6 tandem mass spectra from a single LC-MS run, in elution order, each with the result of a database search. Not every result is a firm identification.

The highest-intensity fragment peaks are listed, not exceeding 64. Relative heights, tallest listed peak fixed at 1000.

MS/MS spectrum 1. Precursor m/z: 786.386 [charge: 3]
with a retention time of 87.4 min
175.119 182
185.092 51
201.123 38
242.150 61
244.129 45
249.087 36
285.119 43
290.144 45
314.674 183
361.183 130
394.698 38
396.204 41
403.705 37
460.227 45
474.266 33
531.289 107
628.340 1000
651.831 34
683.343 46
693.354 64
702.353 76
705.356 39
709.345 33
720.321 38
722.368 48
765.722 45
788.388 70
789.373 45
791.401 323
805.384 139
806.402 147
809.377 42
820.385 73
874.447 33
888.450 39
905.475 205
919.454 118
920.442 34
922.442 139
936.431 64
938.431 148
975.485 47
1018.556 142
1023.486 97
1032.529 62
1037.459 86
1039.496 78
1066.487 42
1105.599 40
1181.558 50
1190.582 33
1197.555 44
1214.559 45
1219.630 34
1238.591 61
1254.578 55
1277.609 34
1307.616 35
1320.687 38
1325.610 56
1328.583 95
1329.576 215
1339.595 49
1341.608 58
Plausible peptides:
* KDLYANN(deam)VLSGGTTMYPGIADR (strong)
* KDLYAN(deam)NVLSGGTTMYPGIADR (very weak)
Mods: deamidation on N7
Theoretical neutral mass: 2356.1369 Da
Intensity explained: 53%
Assigned peaks (first sequence): y_1+ 175.12, internal LS 201.12, internal GIA 242.15, b_2+ 244.13, y_2+ 290.14, y_6++ 314.67, y_3+ 361.18, y_7++ 396.20, b_8++ 460.23, y_4+ 474.27, y_5+ 531.29, y_6+ 628.34, b_6+ 705.36, b_14-H2O++ 709.35, y_7+ 791.40, b_7+ 820.39, b_8+ 919.45, y_8+ 922.44, y_9+ 1023.49, b_9+ 1032.53, y_11+ 1181.56, y_12+ 1238.59, y_13-H2O+ 1307.62, y_13+ 1325.61

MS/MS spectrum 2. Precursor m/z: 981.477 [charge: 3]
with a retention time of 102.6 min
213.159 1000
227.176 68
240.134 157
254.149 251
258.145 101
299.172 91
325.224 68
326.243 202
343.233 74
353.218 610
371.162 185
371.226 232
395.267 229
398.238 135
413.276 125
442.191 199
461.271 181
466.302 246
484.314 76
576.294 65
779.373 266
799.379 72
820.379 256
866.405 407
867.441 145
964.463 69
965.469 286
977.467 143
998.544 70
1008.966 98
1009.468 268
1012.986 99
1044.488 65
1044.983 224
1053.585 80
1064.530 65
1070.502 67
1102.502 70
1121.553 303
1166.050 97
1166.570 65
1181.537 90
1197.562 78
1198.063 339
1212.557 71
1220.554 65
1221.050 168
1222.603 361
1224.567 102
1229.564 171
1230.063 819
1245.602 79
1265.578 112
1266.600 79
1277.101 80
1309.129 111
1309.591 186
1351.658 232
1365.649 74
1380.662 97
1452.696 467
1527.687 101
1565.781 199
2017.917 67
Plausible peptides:
* VIISAPSADAPM(ox)FVM(ox)GVNQDKYDNSLK (moderate)
Assigned peaks: b_2+ 213.16, internal II 227.18, b_3+ 326.24, b_4-H2O+ 395.27, b_4+ 413.28, internal PSADA 442.19, y_4+ 461.27, b_5-H2O+ 466.30, b_5+ 484.31, y_5+ 576.29, y_7+ 867.44, y_8-H2O+ 964.46, y_8-NH3+ 965.47, y_17-CH4SO++ 977.47, y_17++ 1009.47, y_18-CH4SO++ 1012.99, y_18++ 1044.98, y_19-CH4SO++ 1070.50, y_19++ 1102.50, y_21++ 1181.54, y_22-CH4SO++ 1198.06, y_22-H2O++ 1221.05, y_10+ 1224.57, y_22++ 1230.06, y_23++ 1265.58, y_25++ 1365.65, y_12+ 1380.66, y_13+ 1527.69, y_17+ 2017.92

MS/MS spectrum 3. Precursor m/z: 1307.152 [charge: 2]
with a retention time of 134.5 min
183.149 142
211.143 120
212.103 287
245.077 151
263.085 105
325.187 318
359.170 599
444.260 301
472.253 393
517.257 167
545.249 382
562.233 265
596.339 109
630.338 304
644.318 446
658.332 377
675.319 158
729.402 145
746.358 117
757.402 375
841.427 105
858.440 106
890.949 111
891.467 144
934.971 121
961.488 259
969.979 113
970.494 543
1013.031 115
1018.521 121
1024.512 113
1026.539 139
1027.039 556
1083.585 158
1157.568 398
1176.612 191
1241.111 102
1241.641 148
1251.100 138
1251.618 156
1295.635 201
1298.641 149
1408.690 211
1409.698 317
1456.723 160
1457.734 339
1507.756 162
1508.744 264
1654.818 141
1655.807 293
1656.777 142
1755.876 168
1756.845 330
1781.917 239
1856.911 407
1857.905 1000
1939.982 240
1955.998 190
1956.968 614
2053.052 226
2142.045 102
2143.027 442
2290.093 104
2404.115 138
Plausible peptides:
* IPNFWVTTFVNHPQVSALLGEED (very strong)
Mods: none
Theoretical neutral mass: 2612.2911 Da
Intensity explained: 50%
Assigned peaks: a_2+ 183.15, b_2+ 211.14, y_2-H2O+ 245.08, y_2+ 263.09, b_3+ 325.19, internal PNF 359.17, a_4+ 444.26, b_4+ 472.25, internal PNFW 545.25, y_5+ 562.23, internal PQVSAL 596.34, a_5+ 630.34, internal PNFWV 644.32, b_5+ 658.33, y_6+ 675.32, y_7+ 746.36, b_6+ 757.40, b_14++ 841.43, b_7+ 858.44, b_15++ 890.95, b_17-NH3++ 961.49, b_17++ 969.98, b_18++ 1026.54, y_11+ 1157.57, precursor-NH3++ 1298.64, y_13+ 1408.69, y_13+ iso1 1409.70, b_12+ 1456.72, y_14+ 1507.76, y_15+ 1654.82, y_16+ 1755.88, y_17+ 1856.91, y_18+ 1956.00, y_19+ 2142.05

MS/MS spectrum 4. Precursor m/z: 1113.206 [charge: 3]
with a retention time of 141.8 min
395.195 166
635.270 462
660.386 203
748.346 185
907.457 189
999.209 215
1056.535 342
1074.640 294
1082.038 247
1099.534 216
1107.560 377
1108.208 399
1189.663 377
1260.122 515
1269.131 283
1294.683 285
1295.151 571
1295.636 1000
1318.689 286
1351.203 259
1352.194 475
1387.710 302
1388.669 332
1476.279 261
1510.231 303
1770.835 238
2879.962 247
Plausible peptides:
* TAFDEAIAELDTLNEDSYKDSTLIMQLLR with a sodium ion in place of a proton (+21.982 Da) (unlocalised) (weak)
Assigned peaks: b_6+ 635.27, y_5+ 660.39, b_7+ 748.35, y_9+ 1074.64, y_10+ 1189.66, y_21++ 1260.12, y_22++ 1295.64, y_23++ 1352.19, y_24++ 1387.71

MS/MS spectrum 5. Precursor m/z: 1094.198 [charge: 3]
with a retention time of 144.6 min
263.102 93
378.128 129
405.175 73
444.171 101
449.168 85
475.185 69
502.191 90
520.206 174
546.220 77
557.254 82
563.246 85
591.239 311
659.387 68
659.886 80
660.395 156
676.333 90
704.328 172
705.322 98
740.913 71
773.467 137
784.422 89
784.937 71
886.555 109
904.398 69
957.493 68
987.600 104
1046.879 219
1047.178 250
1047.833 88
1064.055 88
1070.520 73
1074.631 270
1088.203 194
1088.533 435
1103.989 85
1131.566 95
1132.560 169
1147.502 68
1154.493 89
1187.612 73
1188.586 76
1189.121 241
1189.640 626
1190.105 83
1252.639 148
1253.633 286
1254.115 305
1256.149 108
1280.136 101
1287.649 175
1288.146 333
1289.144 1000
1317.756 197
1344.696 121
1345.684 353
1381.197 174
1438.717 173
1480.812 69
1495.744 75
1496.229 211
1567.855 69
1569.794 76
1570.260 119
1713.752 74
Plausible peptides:
* AAFDDAIAELDTLSEESYKDSTLIMQLLR with a sodium ion in place of a proton (+21.982 Da) (unlocalised) (strong)
Protein's organism: Cricetulus griseus
Assigned peaks: internal FD 263.10, internal FDD 378.13, b_4+ 405.18, internal AFDD 449.17, b_5-H2O+ 502.19, b_5+ 520.21, a_6+ 563.25, b_6+ 591.24, y_11++ 659.39, y_11++ iso1 659.89, y_5+ 660.40, a_7+ 676.33, b_7+ 704.33, y_12++ 740.91, y_6+ 773.47, y_13++ 784.42, y_7+ 886.56, b_9+ 904.40, y_8+ 987.60, y_18++ 1064.06, y_28+++ 1070.52, y_9+ 1074.63, precursor-H2O+++ 1088.20, precursor-NH3+++ 1088.53, b_20++ 1103.99, y_19++ 1132.56, b_21++ 1147.50, b_11+ 1154.49, y_20++ 1189.12, y_10+ 1189.64, y_21++ 1253.63, y_22-H2O++ 1280.14, y_22++ 1289.14, y_11+ 1317.76, y_23++ 1345.68, y_24++ 1381.20, y_25++ 1438.72, y_12+ 1480.81, y_26++ 1496.23, y_13+ 1567.86, b_16+ 1713.75

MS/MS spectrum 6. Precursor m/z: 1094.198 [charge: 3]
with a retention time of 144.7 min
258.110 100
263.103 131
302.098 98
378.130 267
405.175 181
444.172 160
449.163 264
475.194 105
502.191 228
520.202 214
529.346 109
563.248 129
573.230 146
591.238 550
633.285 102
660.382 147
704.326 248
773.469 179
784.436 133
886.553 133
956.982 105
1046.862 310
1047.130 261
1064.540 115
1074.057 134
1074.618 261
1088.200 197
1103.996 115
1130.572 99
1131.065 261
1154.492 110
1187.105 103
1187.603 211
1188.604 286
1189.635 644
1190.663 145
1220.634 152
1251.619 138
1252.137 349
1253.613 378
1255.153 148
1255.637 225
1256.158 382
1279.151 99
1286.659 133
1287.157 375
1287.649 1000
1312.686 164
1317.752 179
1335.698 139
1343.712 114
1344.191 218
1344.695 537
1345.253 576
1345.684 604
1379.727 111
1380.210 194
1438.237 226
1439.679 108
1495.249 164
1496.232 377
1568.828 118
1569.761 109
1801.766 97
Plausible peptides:
* AAFDDAIAELDTLSEESYKDSTLIMQLLR + a sodium ion in place of a proton (+21.982 Da) (site open) (strong)
Protein's organism: Cricetulus griseus
Assigned peaks: internal DDA 302.10, internal FDD 378.13, b_4+ 405.18, internal AFDD 449.16, b_5-H2O+ 502.19, b_5+ 520.20, y_4+ 529.35, a_6+ 563.25, b_6-H2O+ 573.23, b_6+ 591.24, y_5+ 660.38, b_7+ 704.33, y_6+ 773.47, y_13++ 784.44, y_7+ 886.55, y_16++ 956.98, y_9+ 1074.62, precursor-H2O+++ 1088.20, b_20++ 1104.00, b_11+ 1154.49, y_21++ 1253.61, y_11+ 1317.75, y_23++ 1345.68, y_26++ 1496.23, y_27++ 1569.76

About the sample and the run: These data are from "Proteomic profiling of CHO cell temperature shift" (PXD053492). Source species: Cricetulus griseus. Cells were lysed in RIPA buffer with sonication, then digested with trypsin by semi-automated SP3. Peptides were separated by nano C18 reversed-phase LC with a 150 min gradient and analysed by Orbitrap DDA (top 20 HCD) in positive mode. Sample conditions: strain: CHO-K1 (monoclonal antibody producing); material: cells; medium: SFM-II; treatment: 37 °C (no shift). Digestion enzyme: trypsin. These are HCD spectra acquired on Orbitrap Eclipse.